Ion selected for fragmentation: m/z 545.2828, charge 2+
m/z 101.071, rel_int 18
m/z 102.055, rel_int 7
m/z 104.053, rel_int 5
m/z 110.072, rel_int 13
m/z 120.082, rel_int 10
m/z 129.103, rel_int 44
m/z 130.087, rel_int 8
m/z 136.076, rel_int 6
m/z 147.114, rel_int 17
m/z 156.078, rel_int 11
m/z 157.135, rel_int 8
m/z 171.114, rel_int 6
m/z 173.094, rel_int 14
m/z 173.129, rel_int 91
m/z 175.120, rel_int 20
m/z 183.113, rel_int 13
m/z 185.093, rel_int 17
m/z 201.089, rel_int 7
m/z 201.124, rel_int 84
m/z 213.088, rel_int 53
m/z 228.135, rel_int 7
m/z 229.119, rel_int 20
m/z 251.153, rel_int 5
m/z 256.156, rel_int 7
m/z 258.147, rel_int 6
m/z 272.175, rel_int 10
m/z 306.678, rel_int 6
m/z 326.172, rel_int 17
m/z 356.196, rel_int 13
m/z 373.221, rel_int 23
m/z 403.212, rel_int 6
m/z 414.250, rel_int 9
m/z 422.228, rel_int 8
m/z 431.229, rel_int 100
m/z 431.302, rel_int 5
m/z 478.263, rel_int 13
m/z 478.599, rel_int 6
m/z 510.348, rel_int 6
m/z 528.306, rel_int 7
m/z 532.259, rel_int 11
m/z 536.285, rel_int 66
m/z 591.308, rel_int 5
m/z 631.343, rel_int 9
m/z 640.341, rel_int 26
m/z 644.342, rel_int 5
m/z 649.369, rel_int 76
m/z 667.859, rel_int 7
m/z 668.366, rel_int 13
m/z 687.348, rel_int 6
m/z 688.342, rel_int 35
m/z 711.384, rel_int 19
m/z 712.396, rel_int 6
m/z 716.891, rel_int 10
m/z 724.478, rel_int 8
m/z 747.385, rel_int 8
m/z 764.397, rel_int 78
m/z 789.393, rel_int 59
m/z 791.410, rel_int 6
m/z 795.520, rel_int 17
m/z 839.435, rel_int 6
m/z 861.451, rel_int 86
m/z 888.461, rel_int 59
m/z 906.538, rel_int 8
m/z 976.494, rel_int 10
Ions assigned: 136.076 = Y immonium, 175.120 = y1, 185.093 = int DP-CO, 201.124 = a2, 213.088 = int DP, 229.119 = b2, 272.175 = y2, 326.172 = b3, 356.196 = y3-NH3, 373.221 = y3, 431.229 = y7++, 536.285 = y4, 649.369 = y5, 764.397 = y6, 861.451 = y7
Suggested sequence: LDPDLYTPR
Probability: 99%
Calculated mass: 1088.5502 Da
Explained intensity: 49%
Backbone bonds with an ion: 7 of 8
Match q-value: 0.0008
Precursor neutral mass: 1088.551 Da
Stretches of unproven order: L1-D2

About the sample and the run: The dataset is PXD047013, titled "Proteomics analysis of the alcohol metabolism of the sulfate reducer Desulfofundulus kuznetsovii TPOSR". Sample species: Desulfofundulus sp. TPOSR. Conditions of this sample: strain: TPOSR (DSM 110707); genome: GCF_011393055.1; material: cells; treatment: lactate (20 mM) as electron donor; time: mid-exponential phase. Digestion protease: trypsin. Data were collected with HCD fragmentation on Orbitrap Exploris 480.